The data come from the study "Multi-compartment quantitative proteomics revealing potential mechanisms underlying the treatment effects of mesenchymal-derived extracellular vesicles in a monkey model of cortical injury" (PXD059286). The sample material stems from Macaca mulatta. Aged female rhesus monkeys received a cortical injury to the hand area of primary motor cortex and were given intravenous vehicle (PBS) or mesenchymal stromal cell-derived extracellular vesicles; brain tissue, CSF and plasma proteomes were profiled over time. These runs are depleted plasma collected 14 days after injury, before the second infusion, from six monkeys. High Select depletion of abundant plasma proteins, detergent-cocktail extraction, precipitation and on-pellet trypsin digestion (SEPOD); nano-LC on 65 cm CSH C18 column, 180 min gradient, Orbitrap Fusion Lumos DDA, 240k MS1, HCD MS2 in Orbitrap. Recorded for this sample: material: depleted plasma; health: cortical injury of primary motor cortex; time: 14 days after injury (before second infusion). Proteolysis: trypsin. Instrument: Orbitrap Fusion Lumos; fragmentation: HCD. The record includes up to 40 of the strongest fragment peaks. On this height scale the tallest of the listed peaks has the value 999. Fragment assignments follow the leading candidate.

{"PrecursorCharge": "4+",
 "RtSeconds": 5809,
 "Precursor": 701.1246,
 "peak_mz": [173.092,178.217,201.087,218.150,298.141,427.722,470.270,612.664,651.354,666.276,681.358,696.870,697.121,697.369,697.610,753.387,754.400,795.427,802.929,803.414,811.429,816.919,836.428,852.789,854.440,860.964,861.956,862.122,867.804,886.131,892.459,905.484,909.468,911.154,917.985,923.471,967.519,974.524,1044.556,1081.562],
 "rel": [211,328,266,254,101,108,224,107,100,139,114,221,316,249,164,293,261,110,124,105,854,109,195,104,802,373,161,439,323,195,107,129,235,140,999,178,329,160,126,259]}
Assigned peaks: y2 (218.150); y12++ (754.400); y13++ (811.429); y14++ (860.964); y15++ (917.985); y16++ (974.524); y22+++ (867.804); b2 (201.087); b4 (470.270); b7 (753.387); b8 (854.440); b8++ (427.722); b9 (967.519); b10 (1081.562); b22+++ (862.122); y15-NH3++ (909.468); b8-H2O (836.428); a2 (173.092); precursor-NH3++++ (696.870); precursor-NH3++++ M+1 (697.121); precursor-NH3++++ M+2 (697.369)
Leading candidate: AELRPGETLNVNFLLRMDRTQEAK (prob. 90%)
Modifications: none
Chemical formula: C120H201N37O38S
Monoisotopic mass: 2800.4654 Da
Intensity explained: 74%
Bonds covered: 9 of 23
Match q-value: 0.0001
Neutral mass: 2800.469 Da
Order taken from the database: A1-E2, L3-R4, P5-E7, F13-E22, A23-K24